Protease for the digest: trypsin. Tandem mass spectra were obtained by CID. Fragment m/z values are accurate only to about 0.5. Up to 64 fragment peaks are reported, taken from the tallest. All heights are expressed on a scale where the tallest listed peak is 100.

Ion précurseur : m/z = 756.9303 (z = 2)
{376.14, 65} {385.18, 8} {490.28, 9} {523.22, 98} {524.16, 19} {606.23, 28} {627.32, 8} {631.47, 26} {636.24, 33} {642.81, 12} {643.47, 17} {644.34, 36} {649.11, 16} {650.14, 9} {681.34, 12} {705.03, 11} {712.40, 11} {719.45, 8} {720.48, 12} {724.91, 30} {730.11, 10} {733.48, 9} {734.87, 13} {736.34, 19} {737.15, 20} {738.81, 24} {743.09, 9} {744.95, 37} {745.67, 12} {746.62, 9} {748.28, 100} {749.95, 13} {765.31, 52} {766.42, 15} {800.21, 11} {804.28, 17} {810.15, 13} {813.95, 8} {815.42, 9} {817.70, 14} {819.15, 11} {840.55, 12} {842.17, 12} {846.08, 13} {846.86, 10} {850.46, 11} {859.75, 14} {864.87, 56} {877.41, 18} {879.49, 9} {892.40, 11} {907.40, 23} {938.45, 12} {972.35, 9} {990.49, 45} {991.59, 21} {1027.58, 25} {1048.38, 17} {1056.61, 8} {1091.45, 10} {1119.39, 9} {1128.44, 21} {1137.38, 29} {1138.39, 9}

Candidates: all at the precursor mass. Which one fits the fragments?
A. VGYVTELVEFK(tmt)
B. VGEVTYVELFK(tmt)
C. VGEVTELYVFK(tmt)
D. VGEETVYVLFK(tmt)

Option B. Per candidate, the matched b and y ions number 6 for A, 13 for B, 7 for C and 6 for D.

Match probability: 99%
Peak identities: 376.14 [y1], 523.22 [y2], 636.24 [y3], 765.31 [y4], 1027.58 [y6], 1128.44 [y7], 385.18 [b4], 649.11 [b6], 877.41 [b8], 990.49 [b9], 1137.38 [b10], 972.35 [b9-H2O], 1119.39 [b10-H2O], 524.16 [y2 iso1], 766.42 [y4 iso1], 991.59 [b9 iso1], 1138.39 [b10 iso1]